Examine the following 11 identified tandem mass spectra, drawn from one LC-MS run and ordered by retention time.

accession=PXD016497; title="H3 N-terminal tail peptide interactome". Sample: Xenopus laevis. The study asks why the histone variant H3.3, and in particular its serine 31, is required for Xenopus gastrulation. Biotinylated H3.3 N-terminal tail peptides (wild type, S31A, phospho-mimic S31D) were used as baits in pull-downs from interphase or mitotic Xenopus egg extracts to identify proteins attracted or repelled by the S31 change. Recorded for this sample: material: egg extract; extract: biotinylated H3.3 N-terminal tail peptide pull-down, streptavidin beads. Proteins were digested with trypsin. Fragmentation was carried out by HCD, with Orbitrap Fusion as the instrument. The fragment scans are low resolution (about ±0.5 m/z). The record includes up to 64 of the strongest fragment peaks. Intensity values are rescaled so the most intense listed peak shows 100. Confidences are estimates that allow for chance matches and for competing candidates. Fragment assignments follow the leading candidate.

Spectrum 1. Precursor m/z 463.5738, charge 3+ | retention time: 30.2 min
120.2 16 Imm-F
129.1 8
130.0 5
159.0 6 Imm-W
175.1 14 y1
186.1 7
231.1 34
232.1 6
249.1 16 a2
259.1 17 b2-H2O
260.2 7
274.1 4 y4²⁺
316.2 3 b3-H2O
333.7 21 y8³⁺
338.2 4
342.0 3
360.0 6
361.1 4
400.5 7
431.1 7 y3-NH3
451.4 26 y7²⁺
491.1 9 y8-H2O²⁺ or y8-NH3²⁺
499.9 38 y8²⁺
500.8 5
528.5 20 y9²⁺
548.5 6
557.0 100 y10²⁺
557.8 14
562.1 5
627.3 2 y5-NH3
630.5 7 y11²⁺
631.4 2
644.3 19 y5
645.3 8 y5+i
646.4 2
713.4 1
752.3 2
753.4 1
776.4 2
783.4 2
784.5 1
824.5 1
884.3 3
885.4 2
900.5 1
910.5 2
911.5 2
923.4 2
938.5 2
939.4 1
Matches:
#1 EFGGPTRPVSWR: 99%
Modified residues: none
Precursor error: -0.1 ppm
Bond coverage: 8 of 11

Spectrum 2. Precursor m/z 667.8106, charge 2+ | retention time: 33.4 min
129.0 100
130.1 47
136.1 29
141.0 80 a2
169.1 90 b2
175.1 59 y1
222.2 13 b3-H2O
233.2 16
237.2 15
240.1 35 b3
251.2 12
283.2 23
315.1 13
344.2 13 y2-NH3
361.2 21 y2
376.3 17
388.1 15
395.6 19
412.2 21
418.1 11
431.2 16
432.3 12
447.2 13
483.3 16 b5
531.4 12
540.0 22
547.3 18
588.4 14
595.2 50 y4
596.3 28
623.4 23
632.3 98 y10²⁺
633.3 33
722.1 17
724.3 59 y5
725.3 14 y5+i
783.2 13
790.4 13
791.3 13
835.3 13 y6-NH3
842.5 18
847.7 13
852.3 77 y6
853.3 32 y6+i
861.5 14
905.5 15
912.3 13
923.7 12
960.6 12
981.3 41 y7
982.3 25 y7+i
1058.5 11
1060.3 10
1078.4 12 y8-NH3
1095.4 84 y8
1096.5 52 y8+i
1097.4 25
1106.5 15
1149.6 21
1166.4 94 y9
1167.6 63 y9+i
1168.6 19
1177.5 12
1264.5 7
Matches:
#1 APANEQESFWR: 99%
Modified residues: none
Precursor error: +1.1 ppm
Bond coverage: 9 of 10

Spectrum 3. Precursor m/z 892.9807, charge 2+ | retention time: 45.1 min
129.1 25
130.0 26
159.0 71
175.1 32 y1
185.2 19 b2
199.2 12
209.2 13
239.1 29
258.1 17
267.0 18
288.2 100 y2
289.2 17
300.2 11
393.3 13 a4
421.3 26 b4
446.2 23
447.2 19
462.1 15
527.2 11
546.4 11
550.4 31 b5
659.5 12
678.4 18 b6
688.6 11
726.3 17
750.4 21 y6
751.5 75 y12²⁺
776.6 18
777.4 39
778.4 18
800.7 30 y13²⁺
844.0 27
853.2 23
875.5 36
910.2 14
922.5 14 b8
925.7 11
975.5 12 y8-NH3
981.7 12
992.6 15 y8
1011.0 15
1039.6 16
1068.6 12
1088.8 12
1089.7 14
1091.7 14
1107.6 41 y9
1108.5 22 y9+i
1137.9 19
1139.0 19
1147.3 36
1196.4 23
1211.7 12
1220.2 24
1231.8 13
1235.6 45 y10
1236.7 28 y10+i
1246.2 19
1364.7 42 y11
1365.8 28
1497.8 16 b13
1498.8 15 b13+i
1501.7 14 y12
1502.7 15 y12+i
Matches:
#1 ALVHEKDEITFVDLR: 99%
Modified residues: none
Precursor error: -0.0 ppm
Bond coverage: 10 of 14

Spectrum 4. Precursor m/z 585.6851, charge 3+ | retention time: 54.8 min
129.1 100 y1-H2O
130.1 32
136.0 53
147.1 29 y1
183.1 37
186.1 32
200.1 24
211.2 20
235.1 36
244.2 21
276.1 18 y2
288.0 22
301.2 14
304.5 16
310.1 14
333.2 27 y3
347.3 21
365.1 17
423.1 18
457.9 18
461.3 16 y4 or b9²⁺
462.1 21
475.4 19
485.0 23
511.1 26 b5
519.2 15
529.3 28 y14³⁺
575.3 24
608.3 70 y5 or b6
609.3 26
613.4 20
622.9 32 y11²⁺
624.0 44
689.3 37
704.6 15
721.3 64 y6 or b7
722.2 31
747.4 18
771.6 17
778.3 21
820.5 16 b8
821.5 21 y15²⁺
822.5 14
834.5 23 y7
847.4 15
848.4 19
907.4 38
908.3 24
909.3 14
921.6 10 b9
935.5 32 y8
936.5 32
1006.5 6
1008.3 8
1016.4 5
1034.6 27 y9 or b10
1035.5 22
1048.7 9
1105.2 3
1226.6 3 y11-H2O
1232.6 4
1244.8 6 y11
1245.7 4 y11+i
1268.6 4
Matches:
#1 LGKPDPIVTIIFKGEK: 99%
Modified residues: none
Precursor error: -0.4 ppm
Bond coverage: 8 of 15

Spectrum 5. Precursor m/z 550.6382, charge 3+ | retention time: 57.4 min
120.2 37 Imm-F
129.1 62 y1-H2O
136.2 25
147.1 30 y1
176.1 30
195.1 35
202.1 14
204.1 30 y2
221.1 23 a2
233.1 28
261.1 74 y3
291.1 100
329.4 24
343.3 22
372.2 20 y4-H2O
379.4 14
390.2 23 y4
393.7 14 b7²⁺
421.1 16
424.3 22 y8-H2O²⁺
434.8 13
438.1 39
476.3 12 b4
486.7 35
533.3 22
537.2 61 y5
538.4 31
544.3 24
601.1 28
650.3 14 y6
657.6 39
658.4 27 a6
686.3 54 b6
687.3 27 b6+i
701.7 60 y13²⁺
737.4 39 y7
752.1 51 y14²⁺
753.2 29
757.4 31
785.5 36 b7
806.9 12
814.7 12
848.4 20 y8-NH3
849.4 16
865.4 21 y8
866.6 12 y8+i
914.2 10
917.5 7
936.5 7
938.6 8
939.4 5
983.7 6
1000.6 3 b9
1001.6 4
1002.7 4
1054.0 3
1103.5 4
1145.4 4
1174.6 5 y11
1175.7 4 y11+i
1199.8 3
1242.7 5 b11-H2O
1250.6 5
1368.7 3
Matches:
#1 FTARPLVQSIFEGGK: 99%
Modified residues: none
Precursor error: -0.6 ppm
Bond coverage: 12 of 14

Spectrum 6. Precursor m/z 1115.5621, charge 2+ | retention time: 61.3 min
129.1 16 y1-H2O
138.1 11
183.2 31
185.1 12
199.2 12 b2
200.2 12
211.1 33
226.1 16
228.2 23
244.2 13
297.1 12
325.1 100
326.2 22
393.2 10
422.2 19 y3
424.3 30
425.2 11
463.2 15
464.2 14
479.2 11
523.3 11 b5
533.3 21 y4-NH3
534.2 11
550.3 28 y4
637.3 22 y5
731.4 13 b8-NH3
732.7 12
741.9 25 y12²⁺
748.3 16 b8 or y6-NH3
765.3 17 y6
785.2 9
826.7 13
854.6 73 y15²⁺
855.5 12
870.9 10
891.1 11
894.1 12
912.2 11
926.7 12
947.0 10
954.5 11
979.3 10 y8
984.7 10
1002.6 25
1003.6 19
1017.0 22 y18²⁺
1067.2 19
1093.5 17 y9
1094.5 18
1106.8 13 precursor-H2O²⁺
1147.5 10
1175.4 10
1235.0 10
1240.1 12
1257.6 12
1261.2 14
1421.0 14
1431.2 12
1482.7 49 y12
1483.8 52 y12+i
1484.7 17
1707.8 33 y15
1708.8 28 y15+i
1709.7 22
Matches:
#1 VVPLNPGAPEYNDVQSQFQK: 90%
Modified residues: none
Precursor error: +1.4 ppm
Bond coverage: 9 of 19

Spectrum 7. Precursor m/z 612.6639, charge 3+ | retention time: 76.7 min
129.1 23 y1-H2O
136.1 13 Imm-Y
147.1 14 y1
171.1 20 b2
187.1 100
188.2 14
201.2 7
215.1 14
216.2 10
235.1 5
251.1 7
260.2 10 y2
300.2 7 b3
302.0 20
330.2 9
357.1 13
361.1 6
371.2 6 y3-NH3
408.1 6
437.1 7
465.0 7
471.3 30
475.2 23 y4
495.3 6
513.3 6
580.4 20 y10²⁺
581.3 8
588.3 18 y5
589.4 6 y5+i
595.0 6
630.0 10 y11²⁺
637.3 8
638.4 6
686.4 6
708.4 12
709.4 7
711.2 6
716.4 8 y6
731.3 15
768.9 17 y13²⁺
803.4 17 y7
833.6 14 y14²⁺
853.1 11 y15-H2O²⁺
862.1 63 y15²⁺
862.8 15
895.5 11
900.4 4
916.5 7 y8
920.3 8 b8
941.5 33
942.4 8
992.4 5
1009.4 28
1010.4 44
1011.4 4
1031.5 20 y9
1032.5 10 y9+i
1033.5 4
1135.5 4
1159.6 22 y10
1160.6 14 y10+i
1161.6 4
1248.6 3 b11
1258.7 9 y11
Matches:
#1 IGEDYVKDLSQLSQLK: 99%
Modified residues: none
Precursor error: +1.2 ppm
Bond coverage: 13 of 15

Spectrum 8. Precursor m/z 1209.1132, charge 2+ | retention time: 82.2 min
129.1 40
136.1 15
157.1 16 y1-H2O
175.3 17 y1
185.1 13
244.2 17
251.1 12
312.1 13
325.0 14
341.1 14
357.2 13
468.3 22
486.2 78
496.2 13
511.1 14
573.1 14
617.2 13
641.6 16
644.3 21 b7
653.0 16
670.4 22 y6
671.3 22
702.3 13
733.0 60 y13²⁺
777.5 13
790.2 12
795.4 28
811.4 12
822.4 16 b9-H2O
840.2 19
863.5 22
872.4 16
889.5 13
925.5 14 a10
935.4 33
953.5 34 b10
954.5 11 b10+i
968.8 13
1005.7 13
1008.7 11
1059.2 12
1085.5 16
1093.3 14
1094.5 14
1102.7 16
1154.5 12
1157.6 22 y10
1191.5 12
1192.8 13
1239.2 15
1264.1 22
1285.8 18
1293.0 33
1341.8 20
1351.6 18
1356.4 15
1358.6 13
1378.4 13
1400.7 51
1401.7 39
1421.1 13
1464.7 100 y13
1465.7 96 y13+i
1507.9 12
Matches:
#1 ASPSSVDPVIPPIPM[Oxidation]NEPPPGFR: 90%
Modified residues: oxidation on M15
Precursor error: +0.9 ppm
Bond coverage: 5 of 22

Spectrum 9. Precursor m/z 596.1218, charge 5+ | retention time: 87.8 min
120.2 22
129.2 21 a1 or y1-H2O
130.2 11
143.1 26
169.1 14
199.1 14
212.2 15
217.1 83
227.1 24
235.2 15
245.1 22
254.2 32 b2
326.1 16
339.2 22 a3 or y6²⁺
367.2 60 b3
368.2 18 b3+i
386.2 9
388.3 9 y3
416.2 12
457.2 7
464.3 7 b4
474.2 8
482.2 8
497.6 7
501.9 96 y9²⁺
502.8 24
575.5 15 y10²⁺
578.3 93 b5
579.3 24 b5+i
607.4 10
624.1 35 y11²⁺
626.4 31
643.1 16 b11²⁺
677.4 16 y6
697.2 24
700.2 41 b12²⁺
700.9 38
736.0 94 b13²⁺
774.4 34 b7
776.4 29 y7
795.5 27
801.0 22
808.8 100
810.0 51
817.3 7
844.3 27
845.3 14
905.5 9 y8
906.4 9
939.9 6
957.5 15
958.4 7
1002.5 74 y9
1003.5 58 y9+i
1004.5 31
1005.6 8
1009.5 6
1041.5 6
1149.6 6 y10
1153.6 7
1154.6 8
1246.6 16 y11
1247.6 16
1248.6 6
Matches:
#1 RPIPNPVPHFEDAFLPFPEVMSALKK: 99%
Modified residues: none
Precursor error: -0.2 ppm
Bond coverage: 15 of 25

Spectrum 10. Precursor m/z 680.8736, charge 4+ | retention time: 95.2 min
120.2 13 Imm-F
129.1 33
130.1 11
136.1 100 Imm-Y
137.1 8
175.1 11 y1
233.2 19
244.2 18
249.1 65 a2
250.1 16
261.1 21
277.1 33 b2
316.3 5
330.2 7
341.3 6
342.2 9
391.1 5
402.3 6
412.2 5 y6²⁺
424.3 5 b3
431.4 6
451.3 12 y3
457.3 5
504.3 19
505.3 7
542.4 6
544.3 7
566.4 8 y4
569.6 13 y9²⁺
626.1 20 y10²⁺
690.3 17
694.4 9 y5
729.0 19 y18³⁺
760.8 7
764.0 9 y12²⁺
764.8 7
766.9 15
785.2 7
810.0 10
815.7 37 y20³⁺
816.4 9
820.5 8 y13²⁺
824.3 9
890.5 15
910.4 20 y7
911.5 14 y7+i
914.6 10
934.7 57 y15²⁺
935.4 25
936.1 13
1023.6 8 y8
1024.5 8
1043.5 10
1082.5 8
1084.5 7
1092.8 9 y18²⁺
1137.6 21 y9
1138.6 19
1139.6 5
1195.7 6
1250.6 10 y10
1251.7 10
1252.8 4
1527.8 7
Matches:
#1 YLFLTSKPMIYLINLSEKDYIR: 99%
Modified residues: none
Precursor error: -0.2 ppm
Bond coverage: 15 of 21

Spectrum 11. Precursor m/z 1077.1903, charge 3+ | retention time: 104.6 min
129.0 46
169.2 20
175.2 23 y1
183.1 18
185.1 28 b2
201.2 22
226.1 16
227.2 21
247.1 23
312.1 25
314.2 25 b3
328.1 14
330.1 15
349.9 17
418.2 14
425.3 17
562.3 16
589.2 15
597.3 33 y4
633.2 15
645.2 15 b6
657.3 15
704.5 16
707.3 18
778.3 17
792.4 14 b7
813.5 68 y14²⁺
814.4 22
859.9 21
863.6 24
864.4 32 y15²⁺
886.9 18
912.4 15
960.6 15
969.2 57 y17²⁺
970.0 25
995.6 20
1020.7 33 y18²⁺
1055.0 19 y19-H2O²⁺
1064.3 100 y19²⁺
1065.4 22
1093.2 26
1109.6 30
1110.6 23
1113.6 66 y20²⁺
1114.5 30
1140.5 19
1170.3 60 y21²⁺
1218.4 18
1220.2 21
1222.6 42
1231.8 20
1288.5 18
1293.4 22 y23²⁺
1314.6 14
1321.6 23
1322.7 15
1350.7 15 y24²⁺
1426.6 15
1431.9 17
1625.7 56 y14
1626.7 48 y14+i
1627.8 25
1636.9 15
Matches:
#1 LAEESDFVLVSCPLTPETAGLCNKDFFQR: 99%
Modified residues: none
Precursor error: +0.6 ppm
Bond coverage: 14 of 28